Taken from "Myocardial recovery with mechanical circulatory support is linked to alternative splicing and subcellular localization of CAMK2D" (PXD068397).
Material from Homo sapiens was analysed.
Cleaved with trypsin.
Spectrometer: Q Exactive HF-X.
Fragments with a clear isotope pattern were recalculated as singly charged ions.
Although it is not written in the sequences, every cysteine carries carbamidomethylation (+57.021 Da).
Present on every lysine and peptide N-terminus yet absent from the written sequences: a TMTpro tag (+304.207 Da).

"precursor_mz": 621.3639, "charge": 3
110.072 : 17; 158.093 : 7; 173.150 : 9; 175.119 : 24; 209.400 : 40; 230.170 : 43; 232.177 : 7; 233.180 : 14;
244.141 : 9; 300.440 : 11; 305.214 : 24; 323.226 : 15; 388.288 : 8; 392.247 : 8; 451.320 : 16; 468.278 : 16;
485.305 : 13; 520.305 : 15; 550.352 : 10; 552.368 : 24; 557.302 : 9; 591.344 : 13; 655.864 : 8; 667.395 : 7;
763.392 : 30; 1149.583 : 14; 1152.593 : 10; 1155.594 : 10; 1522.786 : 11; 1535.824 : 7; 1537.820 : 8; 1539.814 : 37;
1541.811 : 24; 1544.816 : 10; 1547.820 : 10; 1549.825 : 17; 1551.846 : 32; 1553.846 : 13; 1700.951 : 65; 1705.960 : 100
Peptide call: SGAAGDKDTK (confident)
Mods: only the fixed ones
Theoretical neutral mass: 1861.0727 Da
Intensity explained: 20%
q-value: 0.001
From protein: Cytoskeleton-associated protein 5 (CKAP5, Q14008)
Residues: 524-533
Termini: one end was not made by the enzyme
Residues the ladder does not order: G2-A3, G5-D6
Labelled peaks: 763.392: b(6)+, 552.368: y(2)+, 305.214: cleaved tag, 451.320: y(1)+, 520.305: b(3)+, 591.344: b(4)+, 550.352: y(4)++, 655.864: b(8)++, 392.247: b(1)+, 667.395: y(3)+